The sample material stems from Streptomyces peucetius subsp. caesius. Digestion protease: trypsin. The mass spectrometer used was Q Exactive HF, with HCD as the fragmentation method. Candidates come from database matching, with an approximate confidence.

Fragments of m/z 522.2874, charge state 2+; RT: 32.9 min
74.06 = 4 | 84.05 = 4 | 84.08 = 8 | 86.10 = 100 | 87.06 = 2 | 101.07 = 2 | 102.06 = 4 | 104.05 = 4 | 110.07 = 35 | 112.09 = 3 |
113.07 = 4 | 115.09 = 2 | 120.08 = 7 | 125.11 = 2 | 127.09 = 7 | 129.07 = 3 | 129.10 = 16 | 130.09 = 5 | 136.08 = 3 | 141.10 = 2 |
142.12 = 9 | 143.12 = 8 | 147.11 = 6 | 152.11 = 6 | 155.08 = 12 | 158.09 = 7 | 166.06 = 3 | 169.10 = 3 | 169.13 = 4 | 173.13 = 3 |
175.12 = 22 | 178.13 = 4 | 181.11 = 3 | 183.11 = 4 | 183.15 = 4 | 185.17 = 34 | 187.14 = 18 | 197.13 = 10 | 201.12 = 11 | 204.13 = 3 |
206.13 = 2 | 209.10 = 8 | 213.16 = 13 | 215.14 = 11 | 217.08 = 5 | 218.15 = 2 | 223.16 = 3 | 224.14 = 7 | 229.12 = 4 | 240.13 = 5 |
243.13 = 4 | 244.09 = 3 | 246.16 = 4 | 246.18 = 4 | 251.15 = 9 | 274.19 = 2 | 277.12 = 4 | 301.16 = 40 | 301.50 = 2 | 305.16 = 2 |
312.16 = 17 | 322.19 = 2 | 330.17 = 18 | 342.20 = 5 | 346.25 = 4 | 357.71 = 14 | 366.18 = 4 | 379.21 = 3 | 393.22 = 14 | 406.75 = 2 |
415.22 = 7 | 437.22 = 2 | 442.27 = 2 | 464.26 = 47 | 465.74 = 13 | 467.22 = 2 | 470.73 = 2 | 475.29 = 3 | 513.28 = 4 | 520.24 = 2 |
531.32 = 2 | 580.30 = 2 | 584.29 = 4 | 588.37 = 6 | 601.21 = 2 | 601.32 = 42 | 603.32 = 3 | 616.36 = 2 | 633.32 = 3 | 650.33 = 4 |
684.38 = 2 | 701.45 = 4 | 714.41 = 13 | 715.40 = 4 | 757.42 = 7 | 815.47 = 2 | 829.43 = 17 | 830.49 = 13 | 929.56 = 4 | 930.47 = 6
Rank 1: LTDLHAFAR (99%)
Modifications: none | Chemical formula: C47H74N14O13 | Calculated monoisotopic mass: 1042.5560 Da | Mass error: +4.1 ppm | Intensity explained: 61% | Bonds covered: 8 of 8 | Precursor neutral mass: 1042.560 Da | Residues whose order the peaks leave open: none
Explained peaks: imm T 74.06, imm L/I 86.10, imm H 110.07, imm R-NH3 112.09, imm F 120.08, y1-NH3 158.09, y1 175.12, int(HA-CO) 181.11, a2 187.14, b2-H2O 197.13, int(HA) 209.10, b2 215.14, int(TD) 217.08, int(LH-CO) 223.16, y2 246.16, int(LH) 251.15, y5++ 301.16, b3-H2O 312.16, int(LHA) 322.19, b3 330.17, y6++ 357.71, int(DLH) 366.18, y3 393.22, y7++ 415.22, int(DLHA) 437.22, y4 464.26, y8++ 465.74, int(TDLH) 467.22, precursor-H2O++ 513.28, y5-NH3 584.29, y5 601.32, y6 714.41, y7 829.43, y8 930.47